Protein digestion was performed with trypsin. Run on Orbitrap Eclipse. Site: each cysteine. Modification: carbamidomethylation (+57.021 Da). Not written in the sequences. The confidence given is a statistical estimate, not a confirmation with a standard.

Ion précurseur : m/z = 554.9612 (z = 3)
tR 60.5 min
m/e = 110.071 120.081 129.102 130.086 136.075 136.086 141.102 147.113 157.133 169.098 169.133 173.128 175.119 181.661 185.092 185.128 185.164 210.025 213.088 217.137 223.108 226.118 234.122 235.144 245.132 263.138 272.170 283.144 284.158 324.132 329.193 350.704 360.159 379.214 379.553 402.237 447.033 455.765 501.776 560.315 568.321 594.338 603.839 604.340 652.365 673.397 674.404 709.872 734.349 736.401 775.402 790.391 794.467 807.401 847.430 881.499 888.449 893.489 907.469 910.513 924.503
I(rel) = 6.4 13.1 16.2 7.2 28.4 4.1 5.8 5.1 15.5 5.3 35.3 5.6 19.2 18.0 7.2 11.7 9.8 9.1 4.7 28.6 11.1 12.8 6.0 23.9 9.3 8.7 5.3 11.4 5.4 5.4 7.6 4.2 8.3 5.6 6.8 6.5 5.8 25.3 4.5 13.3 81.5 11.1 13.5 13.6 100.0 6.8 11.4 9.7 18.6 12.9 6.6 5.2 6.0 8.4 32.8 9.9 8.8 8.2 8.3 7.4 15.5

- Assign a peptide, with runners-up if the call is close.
  LMDPAPQPSQLRPGR - 99%

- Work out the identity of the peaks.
  y1 (175.12), a2 (217.14), b2 (245.13), y3 (329.19), b3 (360.16), y8++ (455.77), y10++ (568.32), y11++ (603.84), y11++ isotope (604.34), y12++ (652.37), y13++ (709.87), y14++ (775.40), y8-NH3 (893.49), y8 (910.51)

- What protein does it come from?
  Serine/threonine-protein kinase PknD (pknD, P9WI79), residues 227 to 241.

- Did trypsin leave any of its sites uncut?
  Zero missed sites.

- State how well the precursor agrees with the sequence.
  Error -3.2 ppm vs. calculated m/z 554.9630.